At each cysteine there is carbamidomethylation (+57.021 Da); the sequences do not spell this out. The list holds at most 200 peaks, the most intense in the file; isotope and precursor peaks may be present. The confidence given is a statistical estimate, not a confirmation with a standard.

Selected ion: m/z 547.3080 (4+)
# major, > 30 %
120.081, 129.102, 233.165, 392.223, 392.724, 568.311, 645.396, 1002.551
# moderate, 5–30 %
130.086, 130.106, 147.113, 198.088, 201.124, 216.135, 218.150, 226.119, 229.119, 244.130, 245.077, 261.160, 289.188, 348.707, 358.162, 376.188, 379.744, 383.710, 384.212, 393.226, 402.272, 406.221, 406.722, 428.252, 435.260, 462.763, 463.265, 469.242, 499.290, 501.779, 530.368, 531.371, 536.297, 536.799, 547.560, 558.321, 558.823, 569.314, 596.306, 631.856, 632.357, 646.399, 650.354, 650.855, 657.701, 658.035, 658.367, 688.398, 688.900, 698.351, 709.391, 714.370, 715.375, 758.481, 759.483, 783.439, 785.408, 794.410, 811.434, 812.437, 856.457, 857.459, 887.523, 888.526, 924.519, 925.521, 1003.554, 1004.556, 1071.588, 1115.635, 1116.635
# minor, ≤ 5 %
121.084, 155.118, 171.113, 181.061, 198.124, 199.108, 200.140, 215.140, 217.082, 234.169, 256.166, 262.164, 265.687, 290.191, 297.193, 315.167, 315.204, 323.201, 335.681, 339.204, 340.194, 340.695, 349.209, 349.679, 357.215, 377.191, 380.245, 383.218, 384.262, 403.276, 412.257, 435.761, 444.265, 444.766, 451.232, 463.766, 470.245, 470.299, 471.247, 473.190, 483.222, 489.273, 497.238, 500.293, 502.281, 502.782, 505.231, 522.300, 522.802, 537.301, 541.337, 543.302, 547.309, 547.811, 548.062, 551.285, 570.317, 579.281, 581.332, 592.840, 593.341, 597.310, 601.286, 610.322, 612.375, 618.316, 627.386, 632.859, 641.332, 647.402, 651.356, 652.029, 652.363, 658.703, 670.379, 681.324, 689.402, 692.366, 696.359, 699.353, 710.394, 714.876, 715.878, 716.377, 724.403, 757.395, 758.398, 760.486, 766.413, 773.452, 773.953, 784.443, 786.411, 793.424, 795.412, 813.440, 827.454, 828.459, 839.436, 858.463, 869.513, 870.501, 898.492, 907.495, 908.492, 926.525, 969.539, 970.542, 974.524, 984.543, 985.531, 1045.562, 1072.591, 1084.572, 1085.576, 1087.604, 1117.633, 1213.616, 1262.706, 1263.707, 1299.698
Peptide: none found
Neutral mass: 2185.203 Da

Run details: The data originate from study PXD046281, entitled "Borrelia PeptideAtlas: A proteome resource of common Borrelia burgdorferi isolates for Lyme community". Sample: Borreliella burgdorferi. Sample conditions: run type: fraction series; strain: B31-5A4; extract: total proteome, high pH reversed-phase fractionation; fraction: fraction 8.